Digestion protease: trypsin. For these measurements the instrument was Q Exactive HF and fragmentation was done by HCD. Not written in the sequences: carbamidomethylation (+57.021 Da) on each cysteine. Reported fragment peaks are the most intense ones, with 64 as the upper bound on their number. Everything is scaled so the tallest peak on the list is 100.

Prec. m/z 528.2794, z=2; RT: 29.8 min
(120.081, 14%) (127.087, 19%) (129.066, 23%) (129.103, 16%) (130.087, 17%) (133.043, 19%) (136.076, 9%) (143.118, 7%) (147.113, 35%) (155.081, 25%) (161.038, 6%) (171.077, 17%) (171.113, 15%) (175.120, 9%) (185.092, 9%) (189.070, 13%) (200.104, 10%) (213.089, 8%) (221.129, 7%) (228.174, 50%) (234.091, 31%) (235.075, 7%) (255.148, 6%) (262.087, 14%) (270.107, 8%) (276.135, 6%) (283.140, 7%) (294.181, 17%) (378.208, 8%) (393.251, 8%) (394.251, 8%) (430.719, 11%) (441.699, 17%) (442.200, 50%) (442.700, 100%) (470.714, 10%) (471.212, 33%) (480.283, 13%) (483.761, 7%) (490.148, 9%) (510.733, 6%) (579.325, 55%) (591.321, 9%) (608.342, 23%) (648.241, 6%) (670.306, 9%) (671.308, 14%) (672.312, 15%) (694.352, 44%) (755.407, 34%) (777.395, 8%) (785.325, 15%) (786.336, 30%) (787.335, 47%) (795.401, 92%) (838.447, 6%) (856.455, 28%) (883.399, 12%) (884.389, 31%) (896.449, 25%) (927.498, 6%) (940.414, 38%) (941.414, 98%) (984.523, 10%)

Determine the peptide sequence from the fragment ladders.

Precursor (2+) at m/z 528.2794: neutral mass 1054.544 Da.

Reading the y ions from the C-terminus, with water plus a proton (19.018) as the start:
y1 147.113: +128.095 = K
y3 393.251: +246.138 = a mass that would fit F + V
y4 480.283: +87.032 = S
y5 608.342: +128.059 = Q
y6 755.407: +147.065 = F
y7 856.455: +101.048 = T
y8 927.498: +71.043 = A
y9 984.523: +57.025 = G
MH+ minus the last y ion: 71.03 = A

The b ions, taken from the N-terminus, build up from a proton (1.007):
b? 129.066: +128.059 = a mass that would fit Q, or A + G
b? 200.104: +71.038 = A

Reading, N- to C-terminus: AGATFQS<gap 246.138>K (unresolved stretches are given as masses).

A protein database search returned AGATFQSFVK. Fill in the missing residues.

246.138 Da is FV, whose residues add up to 246.137.
The whole peptide comes to 1054.545 Da, against 1054.544 measured.

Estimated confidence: very high, 99%
Assignments:
* 120.081 = F immonium
* 129.066 = b2
* 129.103 = y1-H2O
* 130.087 = y1-NH3
* 147.113 = y1
* 200.104 = b3
* 283.140 = b4-H2O
* 378.208 = y6++
* 393.251 = y3
* 480.283 = y4
* 483.761 = y9-H2O++
* 591.321 = y5-NH3
* 608.342 = y5
* 755.407 = y6
* 838.447 = y7-H2O
* 856.455 = y7
* 927.498 = y8
* 984.523 = y9